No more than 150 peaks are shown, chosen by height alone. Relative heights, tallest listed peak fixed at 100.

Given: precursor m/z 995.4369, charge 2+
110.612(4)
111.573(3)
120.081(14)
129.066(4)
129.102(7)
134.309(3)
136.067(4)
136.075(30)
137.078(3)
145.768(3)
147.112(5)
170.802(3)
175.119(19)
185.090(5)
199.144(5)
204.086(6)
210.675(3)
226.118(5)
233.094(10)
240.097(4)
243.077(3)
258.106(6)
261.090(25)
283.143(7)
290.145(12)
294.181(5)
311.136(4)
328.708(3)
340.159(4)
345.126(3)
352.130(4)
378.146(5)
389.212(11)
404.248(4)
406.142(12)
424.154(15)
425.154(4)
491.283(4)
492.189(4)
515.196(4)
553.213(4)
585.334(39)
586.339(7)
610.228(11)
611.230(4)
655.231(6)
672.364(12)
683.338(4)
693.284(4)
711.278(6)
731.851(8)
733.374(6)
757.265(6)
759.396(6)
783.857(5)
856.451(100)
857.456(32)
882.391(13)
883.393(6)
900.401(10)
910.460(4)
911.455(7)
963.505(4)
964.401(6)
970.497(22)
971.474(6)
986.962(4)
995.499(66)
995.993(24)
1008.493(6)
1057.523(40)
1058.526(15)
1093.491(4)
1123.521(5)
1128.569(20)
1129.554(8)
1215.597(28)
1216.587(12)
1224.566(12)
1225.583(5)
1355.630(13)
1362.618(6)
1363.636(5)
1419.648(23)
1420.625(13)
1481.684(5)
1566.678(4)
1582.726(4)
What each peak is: 175.119 y1 | 290.145 y2 | 389.212 y3 | 585.334 y5 | 672.364 y6 | 759.396 y7 | 856.451 y8 | 970.497 y9 | 1057.523 y10 | 1128.569 y11 | 1215.597 y12 | 1362.618 y13 | 1419.648 y14 | 783.857 y15^2+ | 261.090 b2 | 424.154 b3 | 243.077 b2-18 | 406.142 b3-18 | 553.213 b4-18 | 610.228 b5-18 | 711.278 b6-64 | 757.265 b6-18 | 233.094 a2 | 185.090 internal PS | 199.144 internal VV | 283.143 internal YF-28 | 311.136 internal YF | 352.130 internal FGM[Oxidation] | 515.196 internal YFGM[Oxidation] | 120.081 imm(F) | 136.075 imm(Y) | 137.078 imm(Y) M+1 | 425.154 b3 M+1 | 586.339 y5 M+1 | 611.230 b5-18 M+1 | 857.456 y8 M+1 | 1058.526 y10 M+1
Hits:
* EMYFGM[Oxidation]SASNPSSPVVDR, 0.99
Mass error: -0.8 ppm
Cleavages seen: 15 of 17
Order not fixed by the main ion series: E1-M2, P14-V15

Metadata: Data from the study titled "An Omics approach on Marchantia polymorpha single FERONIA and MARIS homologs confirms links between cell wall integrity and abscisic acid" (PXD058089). The specimen is from Marchantia polymorpha. Sample details: run type: fraction series; material: thallus with rhizoids; pooled conditions: Tak-1, Tak-2, Mpfer-1, Mpmri-1; extract: strong cation exchange fractionation; fraction: SCX fraction 5. Proteins were cut into peptides with trypsin. MS/MS on Q Exactive Plus, fragmentation by HCD.